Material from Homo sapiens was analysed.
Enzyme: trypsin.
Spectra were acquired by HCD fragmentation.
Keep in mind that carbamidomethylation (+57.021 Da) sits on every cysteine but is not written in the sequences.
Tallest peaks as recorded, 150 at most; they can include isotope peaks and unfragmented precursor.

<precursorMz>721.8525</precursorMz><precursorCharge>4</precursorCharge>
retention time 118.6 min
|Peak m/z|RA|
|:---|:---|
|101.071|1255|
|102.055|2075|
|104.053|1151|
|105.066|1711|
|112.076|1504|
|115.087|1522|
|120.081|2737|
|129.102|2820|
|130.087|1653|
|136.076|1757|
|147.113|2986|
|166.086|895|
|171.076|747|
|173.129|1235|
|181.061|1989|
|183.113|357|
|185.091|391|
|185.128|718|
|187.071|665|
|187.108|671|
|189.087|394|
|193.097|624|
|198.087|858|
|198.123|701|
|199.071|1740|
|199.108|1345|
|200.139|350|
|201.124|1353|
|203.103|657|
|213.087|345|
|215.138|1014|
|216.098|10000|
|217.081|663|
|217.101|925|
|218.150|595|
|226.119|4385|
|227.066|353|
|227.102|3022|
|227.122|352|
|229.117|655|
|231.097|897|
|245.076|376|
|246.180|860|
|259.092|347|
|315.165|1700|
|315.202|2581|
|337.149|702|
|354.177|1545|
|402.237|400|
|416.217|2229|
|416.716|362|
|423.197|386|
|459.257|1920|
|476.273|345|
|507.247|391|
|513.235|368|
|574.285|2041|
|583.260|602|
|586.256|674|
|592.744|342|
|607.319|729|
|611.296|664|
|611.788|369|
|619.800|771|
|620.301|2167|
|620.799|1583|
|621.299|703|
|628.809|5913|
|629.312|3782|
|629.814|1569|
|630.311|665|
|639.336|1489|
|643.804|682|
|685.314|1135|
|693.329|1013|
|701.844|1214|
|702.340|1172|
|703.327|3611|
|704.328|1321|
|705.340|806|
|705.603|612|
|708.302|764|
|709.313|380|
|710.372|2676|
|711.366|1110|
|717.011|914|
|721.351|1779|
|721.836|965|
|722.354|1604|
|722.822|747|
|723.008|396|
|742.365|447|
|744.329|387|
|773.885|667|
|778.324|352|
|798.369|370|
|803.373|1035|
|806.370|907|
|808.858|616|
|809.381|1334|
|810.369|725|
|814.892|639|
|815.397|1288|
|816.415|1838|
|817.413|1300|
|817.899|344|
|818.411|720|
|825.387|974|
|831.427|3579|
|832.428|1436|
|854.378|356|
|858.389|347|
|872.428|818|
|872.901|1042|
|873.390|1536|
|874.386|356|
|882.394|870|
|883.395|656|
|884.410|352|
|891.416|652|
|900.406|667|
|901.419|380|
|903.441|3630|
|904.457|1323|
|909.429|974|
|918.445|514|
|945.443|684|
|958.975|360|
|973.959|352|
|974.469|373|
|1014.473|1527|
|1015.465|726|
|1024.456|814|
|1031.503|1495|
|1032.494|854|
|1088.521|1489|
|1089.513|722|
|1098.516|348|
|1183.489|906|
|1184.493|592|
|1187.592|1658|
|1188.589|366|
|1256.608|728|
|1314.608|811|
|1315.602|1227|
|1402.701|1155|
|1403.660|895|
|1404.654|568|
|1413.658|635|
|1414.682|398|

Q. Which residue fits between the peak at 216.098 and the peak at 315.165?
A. The gap amounts to 99.067; the matching residue is valine (V) at residue mass 99.068.

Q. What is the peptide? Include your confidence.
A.
- SQVSEDGTLRSLEPEPQQSLEDGSPAK [very high]

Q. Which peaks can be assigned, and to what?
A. 147.113 is y(1); 218.150 is y(2); 315.202 is y(3); 402.237 is y(4); 459.257 is y(5); 574.285 is y(6); 703.327 is y(7); 816.415 is y(8); 903.441 is y(9); 1031.503 is y(10); 1256.608 is y(12); 628.809 is y(12)^2+; 693.329 is y(13)^2+; 806.370 is y(15)^2+; 216.098 is b(2); 315.165 is b(3); 701.844 is b(13)^2+; 814.892 is b(15)^2+; 129.102 is y(1)-H2O; 130.087 is y(1)-NH3; 200.139 is y(2)-H2O; 201.124 is y(2)-NH3; 685.314 is y(7)-H2O; 1014.473 is y(10)-NH3; 507.247 is y(10)-H2O^2+; 619.800 is y(12)-H2O^2+; 620.301 is y(12)-NH3^2+; 198.087 is b(2)-H2O; 199.071 is b(2)-NH3; 513.235 is b(5)-H2O; 900.406 is b(9)-NH3; 918.445 is b(17)-H2O^2+; 185.091 is internal SP; 187.108 is internal VS; 189.087 is internal SE-CO; 198.123 is internal PQ-CO; 199.108 is internal EP-CO; 215.138 is internal TL; 217.081 is internal SE; 226.119 is internal PQ; 227.066 is internal ED-H2O; 227.102 is internal EP; 245.076 is internal ED; 354.177 is internal PQQ; 101.071 is imm Q; 102.055 is imm E; 217.101 is b(2) M+1; 227.122 is internal PQ M+1; 620.799 is y(12)-NH3^2+ M+1; 621.299 is y(12)-NH3^2+ M+2; 629.312 is y(12)^2+ M+1; 629.814 is y(12)^2+ M+2; 630.311 is y(12)^2+ M+3; 702.340 is b(13)^2+ M+1; 704.328 is y(7) M+1; 817.413 is y(8) M+1; 818.411 is y(8) M+2

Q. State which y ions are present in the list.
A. y1, y2, y3, y4, y5, y6, y7, y8, y9, y10, y12, y13 and y15.